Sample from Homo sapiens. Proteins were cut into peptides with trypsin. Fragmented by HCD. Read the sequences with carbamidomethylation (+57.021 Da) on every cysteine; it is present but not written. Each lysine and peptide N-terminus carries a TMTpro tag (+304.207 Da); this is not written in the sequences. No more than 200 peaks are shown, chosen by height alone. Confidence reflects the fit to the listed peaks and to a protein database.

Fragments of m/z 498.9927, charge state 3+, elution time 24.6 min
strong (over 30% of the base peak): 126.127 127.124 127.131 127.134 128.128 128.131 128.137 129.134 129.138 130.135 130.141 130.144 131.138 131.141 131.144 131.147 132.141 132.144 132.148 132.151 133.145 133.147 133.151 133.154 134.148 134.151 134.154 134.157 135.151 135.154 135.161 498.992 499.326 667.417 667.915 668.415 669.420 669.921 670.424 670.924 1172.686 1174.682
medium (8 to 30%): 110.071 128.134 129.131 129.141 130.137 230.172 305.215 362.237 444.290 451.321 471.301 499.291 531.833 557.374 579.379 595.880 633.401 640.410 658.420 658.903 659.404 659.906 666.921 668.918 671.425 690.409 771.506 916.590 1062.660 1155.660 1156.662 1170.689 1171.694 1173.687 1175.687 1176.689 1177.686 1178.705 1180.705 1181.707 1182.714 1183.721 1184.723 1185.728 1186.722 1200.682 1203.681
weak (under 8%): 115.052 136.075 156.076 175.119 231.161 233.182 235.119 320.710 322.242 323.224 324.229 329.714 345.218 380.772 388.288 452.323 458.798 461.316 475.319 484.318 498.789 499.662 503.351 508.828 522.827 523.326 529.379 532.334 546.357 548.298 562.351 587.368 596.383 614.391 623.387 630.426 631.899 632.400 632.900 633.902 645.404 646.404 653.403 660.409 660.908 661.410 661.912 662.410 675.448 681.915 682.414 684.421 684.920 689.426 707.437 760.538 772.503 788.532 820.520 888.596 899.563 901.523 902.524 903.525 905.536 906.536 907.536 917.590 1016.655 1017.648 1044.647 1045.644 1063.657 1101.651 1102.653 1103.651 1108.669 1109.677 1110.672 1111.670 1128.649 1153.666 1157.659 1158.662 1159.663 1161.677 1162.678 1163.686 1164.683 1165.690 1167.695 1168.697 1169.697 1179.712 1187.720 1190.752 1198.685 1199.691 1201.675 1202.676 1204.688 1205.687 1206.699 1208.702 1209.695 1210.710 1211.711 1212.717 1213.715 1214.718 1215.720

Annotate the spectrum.
y1 +K: 451.321
y2 +Q: 579.379
y3 +Q: 707.437
y4 +L: 820.520
b1 +R: 461.316
b1 2+: 231.161
b3 +LT: 675.448
b4 +L: 788.532
b5 +Q: 916.590
b5 2+: 458.798
b6 +Q: 1044.647
b6 2+: 522.827
y2-NH3: 562.351
y3-H2O: 689.426
y3-NH3: 690.409
y6-H2O 2+: 508.828
b2-NH3: 557.374
b3-NH3: 658.420
b3-NH3 2+: 329.714
b4-NH3: 771.506
b5-NH3: 899.563
a4: 760.538
a5: 888.596
a6: 1016.655
prec 3+: 498.992
whole tag: 305.215
tag reporter: 126.127
tag reporter: 127.124
tag reporter: 127.131
tag reporter: 127.134
tag reporter: 128.128
tag reporter: 128.131
tag reporter: 128.134
tag reporter: 128.137
tag reporter: 129.131
tag reporter: 129.134
tag reporter: 129.138
tag reporter: 129.141
tag reporter: 130.135
tag reporter: 130.137
tag reporter: 130.141
tag reporter: 130.144
tag reporter: 131.138
tag reporter: 131.141
tag reporter: 131.144
tag reporter: 131.147
tag reporter: 132.141
tag reporter: 132.144
tag reporter: 132.148
tag reporter: 132.151
tag reporter: 133.145
tag reporter: 133.147
tag reporter: 133.151
tag reporter: 133.154
tag reporter: 134.148
tag reporter: 134.151
tag reporter: 134.154
tag reporter: 134.157
tag reporter: 135.151
tag reporter: 135.154
tag reporter: 135.161
y1 iso1: 452.323
prec 3+ iso1: 499.326
prec 3+ iso2: 499.662
b6 2+ iso1: 523.326
b4-NH3 iso1: 772.503
b5 iso1: 917.590
b6 iso1: 1045.644

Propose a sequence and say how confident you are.
1. RLTLQQK, probability 0.99

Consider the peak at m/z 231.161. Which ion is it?
That's b1 2+ at m/z 231.161, in other words the first residue (R), charge 2+.

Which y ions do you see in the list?
y1, y2, y3 and y4.